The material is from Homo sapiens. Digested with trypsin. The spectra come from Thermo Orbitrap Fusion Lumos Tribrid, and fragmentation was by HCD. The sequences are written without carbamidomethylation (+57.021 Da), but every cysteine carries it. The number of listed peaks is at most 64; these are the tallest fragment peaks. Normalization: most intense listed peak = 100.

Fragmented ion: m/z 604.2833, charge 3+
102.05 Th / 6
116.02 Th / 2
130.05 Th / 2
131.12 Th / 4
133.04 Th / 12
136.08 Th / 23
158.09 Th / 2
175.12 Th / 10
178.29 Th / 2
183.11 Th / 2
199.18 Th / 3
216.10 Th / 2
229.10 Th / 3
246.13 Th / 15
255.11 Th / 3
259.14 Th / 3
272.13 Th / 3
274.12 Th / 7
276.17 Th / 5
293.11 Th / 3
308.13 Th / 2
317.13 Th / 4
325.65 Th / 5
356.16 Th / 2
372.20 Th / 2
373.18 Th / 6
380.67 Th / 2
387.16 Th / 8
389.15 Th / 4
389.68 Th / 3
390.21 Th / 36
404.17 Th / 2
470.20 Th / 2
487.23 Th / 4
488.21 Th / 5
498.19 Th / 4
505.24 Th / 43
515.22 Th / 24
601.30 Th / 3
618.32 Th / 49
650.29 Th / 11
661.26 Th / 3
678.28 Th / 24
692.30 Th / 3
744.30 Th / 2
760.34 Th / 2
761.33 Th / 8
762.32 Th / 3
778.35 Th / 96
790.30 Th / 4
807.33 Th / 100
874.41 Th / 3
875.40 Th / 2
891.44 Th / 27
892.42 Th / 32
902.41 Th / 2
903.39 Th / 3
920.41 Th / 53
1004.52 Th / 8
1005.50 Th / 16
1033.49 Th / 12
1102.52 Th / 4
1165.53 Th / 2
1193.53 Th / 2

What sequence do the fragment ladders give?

The precursor, m/z 604.2833 with charge state 3+, has neutral mass 1809.828 Da.

Start at 19.018 (water plus a proton) and follow the y series from the C-terminus:
y1 175.12: +156.10 = R
y2 276.17: +101.05 = T
y3 390.21: +114.04 = N
y4 505.24: +115.03 = D
y5 618.32: +113.08 = L/I
y6 778.35: +160.03 = C(+57.02)
y7 891.44: +113.09 = L/I
y8 1004.52: +113.08 = L/I
Subtract the last y ion from the whole peptide (MH+): 806.32 = a gap that this step does not resolve

b series from the N-terminal end, starting value H+ (1.007):
b2 272.13: +271.12 = possibly D + R (order not shown)
b3 387.16: +115.03 = D
b4 515.22: +128.06 = Q
b5 678.28: +163.06 = Y
b6 807.33: +129.05 = E
b7 920.41: +113.08 = L/I
b8 1033.49: +113.08 = L/I
b9 1193.53: +160.04 = C(+57.02)

Combined: (271.12 Da)DQYELLCLDNTR. These steps give only the mass of each gap. L = Leu or Ile.

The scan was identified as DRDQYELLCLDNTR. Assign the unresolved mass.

DR weighs 271.128, for the gap of 271.12.
Its calculated mass is 1809.832 Da, and the precursor gives 1809.828.

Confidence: confident, 99%
Identified fragments:
| m/z | ion |
|---|---|
| 102.05 | imm. E |
| 133.04 | imm. C(cam) |
| 136.08 | imm. Y |
| 158.09 | y1-NH3 |
| 175.12 | y1 |
| 216.10 | int. NT |
| 246.13 | int. LC-CO |
| 255.11 | b2-NH3 |
| 259.14 | y2-NH3 |
| 272.13 | b2 |
| 274.12 | int. LC |
| 276.17 | y2 |
| 293.11 | int. YE |
| 372.20 | y3-H2O |
| 373.18 | y3-NH3 |
| 380.67 | y6-H2O 2+ |
| 387.16 | b3 |
| 389.15 | int. CLD |
| 389.68 | y6 2+ |
| 390.21 | y3 |
| 487.23 | y4-H2O |
| 488.21 | y4-NH3 |
| 498.19 | b4-NH3 |
| 505.24 | y4 |
| 515.22 | b4 |
| 601.30 | y5-NH3 |
| 618.32 | y5 |
| 650.29 | a5 |
| 661.26 | b5-NH3 |
| 678.28 | b5 |
| 760.34 | y6-H2O |
| 761.33 | y6-NH3 |
| 778.35 | y6 |
| 790.30 | b6-NH3 |
| 807.33 | b6 |
| 874.41 | y7-NH3 |
| 891.44 | y7 |
| 902.41 | b7-H2O |
| 903.39 | b7-NH3 |
| 920.41 | b7 |
| 1004.52 | y8 |
| 1005.50 | a8 |
| 1033.49 | b8 |
| 1165.53 | a9 |
| 1193.53 | b9 |